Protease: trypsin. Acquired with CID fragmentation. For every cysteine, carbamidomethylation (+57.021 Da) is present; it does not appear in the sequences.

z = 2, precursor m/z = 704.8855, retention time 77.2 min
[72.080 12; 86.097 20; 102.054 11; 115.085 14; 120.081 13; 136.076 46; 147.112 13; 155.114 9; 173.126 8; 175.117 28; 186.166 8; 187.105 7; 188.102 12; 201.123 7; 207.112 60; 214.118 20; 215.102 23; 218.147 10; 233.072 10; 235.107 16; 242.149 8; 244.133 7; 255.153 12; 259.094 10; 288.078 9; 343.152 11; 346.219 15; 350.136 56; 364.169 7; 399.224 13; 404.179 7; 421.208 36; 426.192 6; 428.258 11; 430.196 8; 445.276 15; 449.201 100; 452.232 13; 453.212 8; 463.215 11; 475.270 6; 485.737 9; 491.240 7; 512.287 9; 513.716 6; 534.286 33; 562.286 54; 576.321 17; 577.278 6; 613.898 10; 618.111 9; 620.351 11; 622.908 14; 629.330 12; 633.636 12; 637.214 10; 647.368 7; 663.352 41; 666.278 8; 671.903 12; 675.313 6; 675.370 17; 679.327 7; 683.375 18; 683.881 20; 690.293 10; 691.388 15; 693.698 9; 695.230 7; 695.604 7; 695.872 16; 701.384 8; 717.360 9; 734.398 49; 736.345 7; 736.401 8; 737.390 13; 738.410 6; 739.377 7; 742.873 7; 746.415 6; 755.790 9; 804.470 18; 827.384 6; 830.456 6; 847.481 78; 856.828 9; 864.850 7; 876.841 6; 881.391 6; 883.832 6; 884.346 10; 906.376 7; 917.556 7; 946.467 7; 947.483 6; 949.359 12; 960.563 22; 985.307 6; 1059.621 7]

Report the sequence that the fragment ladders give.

The precursor at m/z 704.8855 with charge 2+ has a neutral mass of 1407.756 Da.

Here is the y series, read from the C-terminus and starting from water plus a proton (19.018):
y1 175.117: +156.099 = R
y2 346.219: +171.102 = K(+43.01)
y4 576.321: +230.102 = a gap that could be E + T, or M + V
y5 663.352: +87.031 = S
y6 734.398: +71.046 = A
y7 847.481: +113.083 = L/I
y8 960.563: +113.082 = L/I
y9 1059.621: +99.058 = V
The gap from the last y ion to the whole peptide (MH+) is 349.14, which corresponds to a gap that could be W + Y

Stepping through the b ions from the N-terminus, beginning from a proton (1.007):
b2 235.107: +234.100 = a gap that could be A + Y, or F + S, or H + P
b3 350.136: +115.029 = D
b4 449.201: +99.065 = V
b5 562.286: +113.085 = L/I
b6 675.370: +113.084 = L/I
b7 746.415: +71.045 = A

That gives [gap 234.100]DVLLAS[gap 230.102]K[+43.0058]R; these steps do not settle the rest. I and L are not distinguished.

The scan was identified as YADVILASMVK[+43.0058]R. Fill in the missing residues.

The gap of 234.100 is YA, calculated 234.100.
The gap of 230.102 is MV, calculated 230.109.
Total: 1407.754 Da calculated, 1407.756 Da from the precursor.

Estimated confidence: probable, 90%
Ions assigned: b4 = 449.201, y7 = 847.481, a2 = 207.112, b3 = 350.136, b5 = 562.286, y6 = 734.398, immonium Y = 136.076, y5 = 663.352, a4 = 421.208, y1 = 175.117, int(DV) = 215.102, y8 = 960.563, immonium L/I = 86.097, b6 = 675.370, y4 = 576.321, b2 = 235.107, precursor-H2O 2+ = 695.872, y2 = 346.219, int(ADVI) = 399.224, immonium V = 72.080, y3-NH3 = 428.258, y6-NH3 = 717.360, b9-H2O = 946.467, y9 = 1059.621, y7-NH3 = 830.456, b7 = 746.415